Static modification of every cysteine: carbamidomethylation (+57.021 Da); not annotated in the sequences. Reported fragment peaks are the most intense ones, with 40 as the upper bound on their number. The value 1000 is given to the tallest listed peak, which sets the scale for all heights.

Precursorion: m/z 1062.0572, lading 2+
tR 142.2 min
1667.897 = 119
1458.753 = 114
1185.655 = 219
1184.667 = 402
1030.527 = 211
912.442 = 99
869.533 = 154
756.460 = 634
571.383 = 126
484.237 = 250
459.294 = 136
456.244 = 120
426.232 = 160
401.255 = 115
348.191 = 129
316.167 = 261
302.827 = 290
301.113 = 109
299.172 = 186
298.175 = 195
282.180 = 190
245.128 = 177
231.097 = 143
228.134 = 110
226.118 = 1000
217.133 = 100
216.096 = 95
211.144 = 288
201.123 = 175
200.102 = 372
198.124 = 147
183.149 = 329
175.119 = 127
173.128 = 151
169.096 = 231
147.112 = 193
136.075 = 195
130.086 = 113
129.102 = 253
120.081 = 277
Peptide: TEPQPLSGEPSMLPSIQLAK
Confidence: good, 90%
Close rivals: none
Molecular formula: C93H155N23O31S
Share of listed intensity explained: 32%
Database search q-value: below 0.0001
Protein: DUF6484 domain-containing protein (PMI0752, B4EVA5)
Species: Proteus mirabilis
Order not fixed by the main ion series: T1-E2, P3-Q4, P5-E9, P10-L13, P14-I16, Q17-A19
Explained peaks:
* 129.102 = y1-H2O
* 130.086 = y1-NH3
* 147.112 = y1
* 201.123 = y2-NH3
* 231.097 = b2
* 298.175 = int(PLS)
* 426.232 = int(QPLS)
* 459.294 = y4
* 484.237 = int(PLSGE)
* 756.460 = y7
* 1184.667 = y11
* 1667.897 = y16

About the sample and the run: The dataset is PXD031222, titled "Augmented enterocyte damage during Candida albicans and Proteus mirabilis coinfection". The study's record names Candida albicans and Proteus mirabilis HI4320. Sample conditions: strain: HI4320; medium: KBM cell culture medium; treatment: none (unconditioned medium); time: 5 h. Digest: trypsin. Note that the instrument was Q Exactive HF.